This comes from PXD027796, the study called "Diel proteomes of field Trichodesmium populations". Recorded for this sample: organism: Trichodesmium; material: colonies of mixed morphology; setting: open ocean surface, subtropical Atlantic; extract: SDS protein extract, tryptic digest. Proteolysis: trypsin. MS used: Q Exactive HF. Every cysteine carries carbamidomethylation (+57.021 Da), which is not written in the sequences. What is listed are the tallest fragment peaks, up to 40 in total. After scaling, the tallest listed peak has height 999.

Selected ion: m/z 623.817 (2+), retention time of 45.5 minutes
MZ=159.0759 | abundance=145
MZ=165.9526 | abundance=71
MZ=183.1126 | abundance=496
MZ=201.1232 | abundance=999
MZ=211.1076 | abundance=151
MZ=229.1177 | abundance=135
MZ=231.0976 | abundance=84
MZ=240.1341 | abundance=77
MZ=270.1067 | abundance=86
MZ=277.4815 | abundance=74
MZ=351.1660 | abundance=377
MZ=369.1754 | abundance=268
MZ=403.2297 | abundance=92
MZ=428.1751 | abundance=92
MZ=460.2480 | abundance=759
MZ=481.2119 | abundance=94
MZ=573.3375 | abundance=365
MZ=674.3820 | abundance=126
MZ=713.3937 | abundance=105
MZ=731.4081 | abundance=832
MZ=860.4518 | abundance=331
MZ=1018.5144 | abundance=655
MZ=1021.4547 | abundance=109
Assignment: EVGTEGTLGGQAK (confident, 99%)
Modifications: none
Chemical formula: C51H87N15O21
Monoisotopic mass: 1245.6201 Da
Share of listed intensity explained: 77%
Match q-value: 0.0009
Order taken from the database: E1-V2, G3-T4, G10-K13
Fragment annotation:
int. GT: 159.0759
a2: 201.1232
b2-H2O: 211.1076
b2: 229.1177
int. TE: 231.0976
b4-H2O: 369.1754
y4: 403.2297
y5: 460.2480
y6: 573.3375
y7: 674.3820
y8-H2O: 713.3937
y8: 731.4081
y9: 860.4518
y11: 1018.5144